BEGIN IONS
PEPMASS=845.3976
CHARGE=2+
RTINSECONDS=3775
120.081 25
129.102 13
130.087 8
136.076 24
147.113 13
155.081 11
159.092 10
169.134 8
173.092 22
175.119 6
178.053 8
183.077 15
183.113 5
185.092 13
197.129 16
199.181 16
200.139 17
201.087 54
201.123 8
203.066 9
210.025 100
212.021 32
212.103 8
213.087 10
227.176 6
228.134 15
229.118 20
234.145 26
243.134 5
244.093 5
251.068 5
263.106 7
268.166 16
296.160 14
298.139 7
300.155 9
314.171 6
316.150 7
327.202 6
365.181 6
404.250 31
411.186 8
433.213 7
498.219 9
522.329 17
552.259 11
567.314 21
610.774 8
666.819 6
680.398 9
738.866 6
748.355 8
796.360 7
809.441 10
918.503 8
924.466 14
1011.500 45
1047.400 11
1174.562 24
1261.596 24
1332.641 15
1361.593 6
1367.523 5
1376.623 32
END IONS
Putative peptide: EAIDSYSDELYGLSK, probability 99%
Modified residues: none
Formula: C74H112N16O29
Precursor mass error: +1.5 ppm
Bond coverage: 12 of 14
Source protein: Peptidase M20 dimerisation domain-containing protein (PLOB_00049729, A0ABN8Q2E7)
Protein's organism: Porites lobata
Observed mass: 1688.781 Da
Residues the ladder does not order: E1-A2, G12-L13
What each peak is: y1-H2O (129.102), y1-NH3 (130.087), immonium Y (136.076), y1 (147.113), a2 (173.092), b2-H2O (183.077), internal-LS-H2O (183.113), b2 (201.087), internal-LS (201.123), internal-DS (203.066), internal-ID (229.118), y2 (234.145), internal-EL (243.134), b3-H2O (296.160), internal-IDS-H2O (298.139), internal-AID (300.155), b3 (314.171), internal-IDS (316.150), y4 (404.250), b4-H2O (411.186), b5-H2O (498.219), y5 (567.314), y6 (680.398), y7 (809.441), y8 (924.466), y9 (1011.500), y10 (1174.562), y11 (1261.596), y12 (1376.623)

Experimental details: Sampled organism(s): Porites lobata. Conditions of this sample: material: coral fragment; extract: host S9 post-mitochondrial protein fraction, tryptic digest. Digestion of the proteins employed trypsin. The spectra come from Q Exactive, and fragmentation was by HCD.